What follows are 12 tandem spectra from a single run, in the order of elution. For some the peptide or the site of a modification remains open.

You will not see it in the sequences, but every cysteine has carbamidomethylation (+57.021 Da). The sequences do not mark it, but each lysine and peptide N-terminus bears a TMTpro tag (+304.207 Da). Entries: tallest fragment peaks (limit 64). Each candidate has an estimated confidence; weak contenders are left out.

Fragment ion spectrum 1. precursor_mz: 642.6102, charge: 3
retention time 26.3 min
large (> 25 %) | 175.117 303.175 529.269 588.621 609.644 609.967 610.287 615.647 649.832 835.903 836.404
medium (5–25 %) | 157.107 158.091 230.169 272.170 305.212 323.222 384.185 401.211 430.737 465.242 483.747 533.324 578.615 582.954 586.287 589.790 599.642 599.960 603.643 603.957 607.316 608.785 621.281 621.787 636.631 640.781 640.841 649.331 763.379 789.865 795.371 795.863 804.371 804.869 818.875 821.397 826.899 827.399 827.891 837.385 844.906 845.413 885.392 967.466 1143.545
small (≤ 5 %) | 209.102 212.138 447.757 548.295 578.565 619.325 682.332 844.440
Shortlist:
1. S[Phospho]SSFREM[Oxidation]DGQPER (0.35)
2. SSS[Phospho]FREM[Oxidation]DGQPER (0.30)
3. SS[Phospho]SFREM[Oxidation]DGQPER (0.25)
Positional isomers that this scan does not fully resolve.
Source protein: Tyrosine-protein kinase ABL1 (ABL1, P00519) | Neutral mass: 1924.809 Da
Ions assigned under the best match: {"157.107": "y1-H2O", "158.091": "y1-NH3", "175.117": "y1", "305.212": "intact tag", "384.185": "y3-NH3", "401.211": "y3", "529.269": "y4", "548.295": "b3-H3PO4", "586.287": "y5", "608.785": "y10-CH4SO++", "621.281": "p-CH4SO+++", "621.787": "b8-H3PO4++", "640.781": "y10++"}

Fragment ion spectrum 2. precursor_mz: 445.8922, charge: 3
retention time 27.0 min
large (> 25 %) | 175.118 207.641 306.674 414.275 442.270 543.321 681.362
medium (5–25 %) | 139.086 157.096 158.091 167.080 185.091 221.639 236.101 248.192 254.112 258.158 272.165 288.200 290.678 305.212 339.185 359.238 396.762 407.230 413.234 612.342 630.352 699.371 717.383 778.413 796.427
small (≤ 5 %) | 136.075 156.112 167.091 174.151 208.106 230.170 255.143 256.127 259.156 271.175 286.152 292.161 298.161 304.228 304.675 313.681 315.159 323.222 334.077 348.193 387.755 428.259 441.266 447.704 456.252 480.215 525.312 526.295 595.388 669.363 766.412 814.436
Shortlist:
1. HPSS[Phospho]PSALR (0.80)
2. HPS[Phospho]SPSALR (0.20)
Positional isomers that this scan does not fully resolve.
Source protein: Vinexin (SORBS3, O60504) | Neutral mass: 1334.655 Da
Ions assigned under the best match: {"157.096": "int. PS-CO", "158.091": "y1-NH3", "167.080": "int. PS-H2O", "175.118": "y1", "185.091": "int. PS", "221.639": "b1++", "256.127": "int. PSA", "271.175": "y2-NH3", "272.165": "y5++", "288.200": "y2", "304.675": "b3-H2O++", "305.212": "intact tag", "306.674": "y6-H3PO4++", "313.681": "b3++", "348.193": "b4-H3PO4++", "359.238": "y3", "413.234": "p-H3PO4+++", "414.275": "a1", "428.259": "y4-H2O", "442.270": "b1", "447.704": "y8++", "480.215": "b6-H2O++", "525.312": "y5-H2O", "526.295": "y5-NH3", "543.321": "y5", "612.342": "y6-H3PO4", "699.371": "y7-H3PO4", "796.427": "y8-H3PO4"}

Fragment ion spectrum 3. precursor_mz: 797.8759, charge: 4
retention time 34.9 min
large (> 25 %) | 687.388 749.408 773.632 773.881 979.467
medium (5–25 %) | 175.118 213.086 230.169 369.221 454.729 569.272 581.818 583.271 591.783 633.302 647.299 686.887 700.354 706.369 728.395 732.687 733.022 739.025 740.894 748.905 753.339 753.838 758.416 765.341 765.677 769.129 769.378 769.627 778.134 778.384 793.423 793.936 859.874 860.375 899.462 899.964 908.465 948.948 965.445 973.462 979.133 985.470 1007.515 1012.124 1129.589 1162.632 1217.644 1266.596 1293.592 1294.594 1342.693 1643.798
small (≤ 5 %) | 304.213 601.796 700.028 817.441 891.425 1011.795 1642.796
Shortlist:
1. RSEACPCQPDSGS[Phospho]PLPAEEEKR (0.75)
2. RSEACPCQPDS[Phospho]GSPLPAEEEKR (0.15)
Positional isomers that this scan does not fully resolve.
Source protein: Protein scribble homolog (SCRIB, Q14160) | Neutral mass: 3187.474 Da
Ions assigned under the best match: {"175.118": "y1", "304.213": "y2++", "454.729": "b5++", "581.818": "y7++", "583.271": "b7++", "647.299": "b8++", "686.887": "y9++", "687.388": "y9++ M+1", "753.339": "b10++", "753.838": "b10++ M+1", "793.423": "y12-H3PO4++", "859.874": "b13-H3PO4++", "860.375": "b13-H3PO4++ M+1", "891.425": "b5-NH3", "899.462": "y14-H3PO4++", "899.964": "y14-H3PO4++ M+1", "1162.632": "y7", "1293.592": "b8", "1294.594": "b8 M+1"}

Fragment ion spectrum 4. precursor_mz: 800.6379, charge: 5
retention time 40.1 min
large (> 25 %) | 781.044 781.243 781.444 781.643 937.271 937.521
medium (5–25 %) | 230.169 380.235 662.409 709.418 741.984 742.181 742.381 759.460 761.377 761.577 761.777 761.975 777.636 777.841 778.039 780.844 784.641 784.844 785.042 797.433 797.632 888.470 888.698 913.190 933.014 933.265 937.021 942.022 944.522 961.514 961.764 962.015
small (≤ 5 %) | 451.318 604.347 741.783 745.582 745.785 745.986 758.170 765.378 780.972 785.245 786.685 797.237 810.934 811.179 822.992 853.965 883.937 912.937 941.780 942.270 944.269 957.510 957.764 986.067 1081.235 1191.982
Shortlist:
1. RPNKQEESES[Phospho]PVERPLKENPPNK (0.85)
2. RPNKQEES[Phospho]ESPVERPLKENPPNK (0.05)
Positional isomers that this scan does not fully resolve.
Modified residues: phosphorylation on S10 | Chemical formula: C146[13C]28H289N40[15N]8O55P | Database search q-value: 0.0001 | Source protein: SRSF protein kinase 1 (SRPK1, Q96SB4) | Neutral mass: 3998.153 Da
Ions assigned under the best match: {"380.235": "y4++", "451.318": "y1", "662.409": "y3", "709.418": "y13+++", "759.460": "y4", "781.044": "p-H3PO4^5", "781.243": "p-H3PO4^5 M+1", "781.444": "p-H3PO4^5 M+2", "781.643": "p-H3PO4^5 M+3", "797.237": "p-NH3^5", "797.433": "p-NH3^5 M+1", "797.632": "p-NH3^5 M+2", "822.992": "y9++", "853.965": "b9++", "888.470": "b10-H3PO4++"}

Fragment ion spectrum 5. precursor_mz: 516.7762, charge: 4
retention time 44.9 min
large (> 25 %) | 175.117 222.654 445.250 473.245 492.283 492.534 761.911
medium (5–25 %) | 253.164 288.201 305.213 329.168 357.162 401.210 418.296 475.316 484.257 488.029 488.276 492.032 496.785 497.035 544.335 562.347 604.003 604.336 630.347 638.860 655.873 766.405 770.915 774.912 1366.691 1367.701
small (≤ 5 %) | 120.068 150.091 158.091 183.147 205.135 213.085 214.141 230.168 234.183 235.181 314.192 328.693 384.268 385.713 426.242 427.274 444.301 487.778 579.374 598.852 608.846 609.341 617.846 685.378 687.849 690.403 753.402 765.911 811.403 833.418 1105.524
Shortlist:
1. LGSQPIRAS[Phospho]NPDLRR (0.99)
Modified residues: phosphorylation on S9 | Chemical formula: C78[13C]7H148N27[15N]2O28P | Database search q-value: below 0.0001 | Neutral mass: 2063.076 Da
Ions assigned: {"158.091": "y1-NH3", "175.117": "y1", "213.085": "int. PD", "214.141": "y3-NH3++", "222.654": "y3++", "305.213": "intact tag", "314.192": "y2-NH3", "328.693": "y5++", "385.713": "y6++", "418.296": "b1", "427.274": "y3-NH3", "444.301": "y3", "475.316": "b2", "492.283": "p-H3PO4++++", "492.534": "p-H3PO4++++ M+1", "544.335": "b3-H2O", "562.347": "b3", "598.852": "b9-H3PO4++", "638.860": "y11-H3PO4++", "655.873": "b10-H3PO4++", "687.849": "y11++", "690.403": "b4", "761.911": "b12-H3PO4++", "774.912": "y14-H3PO4++"}

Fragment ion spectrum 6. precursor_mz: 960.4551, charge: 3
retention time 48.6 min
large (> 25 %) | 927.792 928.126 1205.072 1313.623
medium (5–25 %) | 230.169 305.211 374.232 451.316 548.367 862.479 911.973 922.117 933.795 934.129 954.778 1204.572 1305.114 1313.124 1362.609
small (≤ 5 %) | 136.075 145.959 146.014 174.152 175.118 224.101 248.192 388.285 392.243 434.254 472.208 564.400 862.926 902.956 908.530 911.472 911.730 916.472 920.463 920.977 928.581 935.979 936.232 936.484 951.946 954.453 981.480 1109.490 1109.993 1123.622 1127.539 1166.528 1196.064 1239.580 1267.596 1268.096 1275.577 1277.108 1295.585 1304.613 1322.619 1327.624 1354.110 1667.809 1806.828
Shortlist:
1. S[Phospho]PGYESESSRYESQNTELK (0.90)
Modified residues: phosphorylation on S1 | Chemical formula: C107[13C]14H190N27[15N]4O47P | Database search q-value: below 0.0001 | Source protein: Zinc finger protein 768 (ZNF768, Q9H5H4) | Neutral mass: 2878.343 Da
Ions assigned: {"136.075": "immonium Y", "305.211": "intact tag", "451.316": "y1", "472.208": "b1", "564.400": "y2", "908.530": "y5", "927.792": "p-H3PO4+++", "928.126": "p-H3PO4+++ M+1", "954.453": "p-H2O+++", "954.778": "p-NH3+++", "981.480": "y14++", "1109.490": "b17-H3PO4++", "1109.993": "b17-H3PO4++ M+1", "1123.622": "y7", "1127.539": "y16++", "1196.064": "y18-NH3++", "1204.572": "y18++", "1205.072": "y18++ M+1"}

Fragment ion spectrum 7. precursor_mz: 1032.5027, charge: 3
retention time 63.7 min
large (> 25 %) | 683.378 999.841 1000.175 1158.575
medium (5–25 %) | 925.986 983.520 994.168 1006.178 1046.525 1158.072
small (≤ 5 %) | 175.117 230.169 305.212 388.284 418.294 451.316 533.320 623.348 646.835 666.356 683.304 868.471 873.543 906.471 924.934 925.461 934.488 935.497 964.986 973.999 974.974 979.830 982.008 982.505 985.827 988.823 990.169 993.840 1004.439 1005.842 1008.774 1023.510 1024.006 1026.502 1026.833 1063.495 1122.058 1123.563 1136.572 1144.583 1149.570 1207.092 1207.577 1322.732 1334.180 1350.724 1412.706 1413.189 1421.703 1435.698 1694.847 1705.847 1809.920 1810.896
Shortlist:
1. RALVEFESNPEETREPGS[Phospho]PPSVQR (0.90)
Modified residues: phosphorylation on S18 | Chemical formula: C123[13C]7H209N36[15N]2O47P | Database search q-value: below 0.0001 | Source protein: Coiled-coil domain-containing protein 86 (CCDC86, Q9H6F5) | Neutral mass: 3094.486 Da
Ions assigned: {"175.117": "y1", "305.212": "intact tag", "646.835": "y12-H3PO4++", "666.356": "y6-NH3", "683.378": "y6", "873.543": "b5", "906.471": "y9-H3PO4", "924.934": "y17-H3PO4++", "982.008": "b14++", "982.505": "b14++ M+1", "999.841": "p-H3PO4+++", "1004.439": "y9", "1026.502": "p-H2O+++", "1026.833": "p-NH3+++", "1046.525": "b15++", "1123.563": "b17++", "1158.072": "b18-H3PO4++", "1158.575": "b18-H3PO4++ M+1", "1322.732": "a9", "1350.724": "b9", "1421.703": "y13-H3PO4", "1705.847": "b12"}

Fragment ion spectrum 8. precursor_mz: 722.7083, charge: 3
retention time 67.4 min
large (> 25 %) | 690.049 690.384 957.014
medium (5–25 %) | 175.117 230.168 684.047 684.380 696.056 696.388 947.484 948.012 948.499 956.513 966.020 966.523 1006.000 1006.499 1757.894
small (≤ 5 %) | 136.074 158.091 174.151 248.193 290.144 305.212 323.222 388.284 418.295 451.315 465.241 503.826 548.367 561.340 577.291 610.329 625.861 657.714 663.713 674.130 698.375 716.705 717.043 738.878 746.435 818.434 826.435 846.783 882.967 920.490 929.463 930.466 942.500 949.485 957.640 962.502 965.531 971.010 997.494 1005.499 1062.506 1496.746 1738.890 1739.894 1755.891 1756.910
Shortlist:
1. LSKS[Phospho]DEQLSSLDR (0.55)
2. LS[Phospho]KSDEQLSSLDR (0.40)
Positional isomers that this scan does not fully resolve.
Neutral mass: 2165.103 Da
Ions assigned under the best match: {"158.091": "y1-NH3", "175.117": "y1", "290.144": "y2", "305.212": "intact tag", "418.295": "b1", "465.241": "y8-H2O++", "503.826": "b4-H3PO4++", "561.340": "b5-H3PO4++", "577.291": "y5", "610.329": "b5++", "625.861": "b6-H3PO4++", "690.049": "p-H3PO4+++", "690.384": "y6", "716.705": "p-H2O+++", "717.043": "p-NH3+++", "738.878": "b7++", "746.435": "b8-H3PO4++", "818.434": "y7", "929.463": "y8-H2O", "947.484": "y8", "1062.506": "y9"}

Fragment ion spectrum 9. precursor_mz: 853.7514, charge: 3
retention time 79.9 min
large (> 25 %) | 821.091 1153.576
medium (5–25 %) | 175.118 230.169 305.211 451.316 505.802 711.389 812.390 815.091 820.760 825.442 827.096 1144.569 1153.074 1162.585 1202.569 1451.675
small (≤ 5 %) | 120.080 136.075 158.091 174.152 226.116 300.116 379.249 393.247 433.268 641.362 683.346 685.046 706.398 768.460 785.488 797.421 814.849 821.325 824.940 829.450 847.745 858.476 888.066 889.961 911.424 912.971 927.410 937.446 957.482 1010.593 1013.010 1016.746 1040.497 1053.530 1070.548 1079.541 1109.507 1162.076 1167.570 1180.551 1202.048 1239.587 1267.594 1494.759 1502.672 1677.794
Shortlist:
1. QRPVPQPSSAS[Phospho]LDEYTLMR (0.95)
Modified residues: phosphorylation on S11 | Chemical formula: C101[13C]7H177N28[15N]2O37PS | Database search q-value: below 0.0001 | Neutral mass: 2558.232 Da
Ions assigned: {"136.075": "immonium Y", "158.091": "y1-NH3", "175.118": "y1", "226.116": "int. PQ", "305.211": "intact tag", "393.247": "b4++", "433.268": "b1", "505.802": "b6++", "641.362": "b9++", "683.346": "y5", "711.389": "b11-H3PO4++", "768.460": "b4-NH3", "785.488": "b4", "812.390": "y6", "821.091": "p-H3PO4+++", "825.442": "b13-H3PO4++", "847.745": "p-H2O+++", "889.961": "b14-H3PO4++", "927.410": "y7", "1010.593": "b6", "1040.497": "y8", "1109.507": "y9-H3PO4", "1180.551": "y10-H3PO4", "1267.594": "y11-H3PO4", "1451.675": "y13-H3PO4"}

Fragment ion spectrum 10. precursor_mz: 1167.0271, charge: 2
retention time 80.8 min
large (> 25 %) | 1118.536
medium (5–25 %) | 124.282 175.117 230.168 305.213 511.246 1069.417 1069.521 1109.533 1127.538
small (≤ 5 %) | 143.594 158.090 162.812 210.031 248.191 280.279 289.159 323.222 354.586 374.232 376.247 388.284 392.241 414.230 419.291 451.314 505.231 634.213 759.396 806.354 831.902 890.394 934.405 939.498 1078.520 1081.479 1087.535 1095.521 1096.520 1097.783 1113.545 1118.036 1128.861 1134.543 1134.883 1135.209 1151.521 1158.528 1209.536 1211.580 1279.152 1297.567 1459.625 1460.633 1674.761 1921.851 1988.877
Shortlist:
1. STS[Phospho]TLYSQFQTAESENR (0.40)
2. STST[Phospho]LYSQFQTAESENR (0.20)
3. ST[Phospho]STLYSQFQTAESENR (0.15)
4. S[Phospho]TSTLYSQFQTAESENR (0.10)
Positional isomers that this scan does not fully resolve.
Neutral mass: 2332.040 Da
Ions assigned under the best match: {"158.090": "y1-NH3", "175.117": "y1", "289.159": "y2", "305.213": "intact tag", "392.241": "b1", "505.231": "y4", "806.354": "y7", "934.405": "y8", "939.498": "b6-H3PO4", "1081.479": "y9", "1118.036": "p-H3PO4++", "1209.536": "y10", "1459.625": "y12", "1460.633": "y12 M+1"}

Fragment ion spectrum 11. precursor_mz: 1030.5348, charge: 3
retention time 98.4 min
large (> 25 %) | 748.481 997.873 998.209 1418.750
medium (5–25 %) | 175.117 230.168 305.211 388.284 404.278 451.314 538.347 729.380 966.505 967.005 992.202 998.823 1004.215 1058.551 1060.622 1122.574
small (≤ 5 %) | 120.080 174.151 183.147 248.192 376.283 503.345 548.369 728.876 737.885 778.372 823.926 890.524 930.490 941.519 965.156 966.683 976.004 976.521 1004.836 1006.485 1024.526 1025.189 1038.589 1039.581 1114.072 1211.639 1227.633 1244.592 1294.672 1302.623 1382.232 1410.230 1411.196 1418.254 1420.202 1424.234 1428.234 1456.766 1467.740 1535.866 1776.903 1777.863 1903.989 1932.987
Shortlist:
1. VVSSEGGRPS[Phospho]VDLSFQPSQPLSK (0.35)
2. VVSS[Phospho]EGGRPSVDLSFQPSQPLSK (0.20)
3. VVS[Phospho]SEGGRPSVDLSFQPSQPLSK (0.20)
4. VVSSEGGRPSVDLS[Phospho]FQPSQPLSK (0.10)
Positional isomers that this scan does not fully resolve.
Source protein: Tuberin (TSC2, P49815) | Neutral mass: 3088.583 Da
Ions assigned under the best match: {"120.080": "immonium F", "305.211": "intact tag", "376.283": "a1", "404.278": "b1", "451.314": "y1", "503.345": "b2", "538.347": "y2", "728.876": "b12-H3PO4++", "748.481": "y4", "966.505": "b16-H3PO4++", "967.005": "b16-H3PO4++ M+1", "997.873": "p-H3PO4+++", "998.209": "p-H3PO4+++ M+1", "1006.485": "b16-H2O++", "1024.526": "p-H2O+++", "1058.551": "b18-H3PO4++", "1060.622": "y7", "1114.072": "y17++", "1122.574": "b19-H3PO4++", "1227.633": "b21-H3PO4++", "1294.672": "y22-H3PO4++", "1456.766": "b12-H3PO4", "1535.866": "y11"}

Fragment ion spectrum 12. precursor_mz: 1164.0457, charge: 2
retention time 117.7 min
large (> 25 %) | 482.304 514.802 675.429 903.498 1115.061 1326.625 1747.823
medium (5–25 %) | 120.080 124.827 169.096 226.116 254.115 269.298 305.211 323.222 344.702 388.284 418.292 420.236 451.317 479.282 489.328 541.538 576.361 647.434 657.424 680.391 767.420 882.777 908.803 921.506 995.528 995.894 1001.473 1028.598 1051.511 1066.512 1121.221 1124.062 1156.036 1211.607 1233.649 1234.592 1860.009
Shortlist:
1. DLFSLDSEDPSPAS[Phospho]PPLR (0.80)
2. DLFSLDSEDPS[Phospho]PASPPLR (0.10)
Positional isomers that this scan does not fully resolve.
Source protein: PAXIP1-associated glutamate-rich protein 1 (PAGR1, Q9BTK6) | Neutral mass: 2326.077 Da
Ions assigned under the best match: {"120.080": "immonium F", "169.096": "int. PA", "305.211": "intact tag", "420.236": "b1", "482.304": "y4", "680.391": "b3", "767.420": "b4", "903.498": "y9-H3PO4", "995.528": "b6", "1001.473": "y9", "1115.061": "p-H3PO4++", "1211.607": "b8", "1234.592": "y12-H3PO4", "1326.625": "b9", "1747.823": "b14-H3PO4"}

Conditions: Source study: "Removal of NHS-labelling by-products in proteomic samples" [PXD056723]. Organisms in this study: Homo sapiens and Bos taurus. Sample conditions: strain: Expi293; material: cell line tryptic peptides; treatment: pooled quench conditions; extract: phosphopeptide enriched (Zr IMAC); pooled channels: Tris, hydroxylamine, methylamine quench. The protein sample was treated with trypsin for digestion. Fragmentation by HCD; spectra measured on Orbitrap Ascend.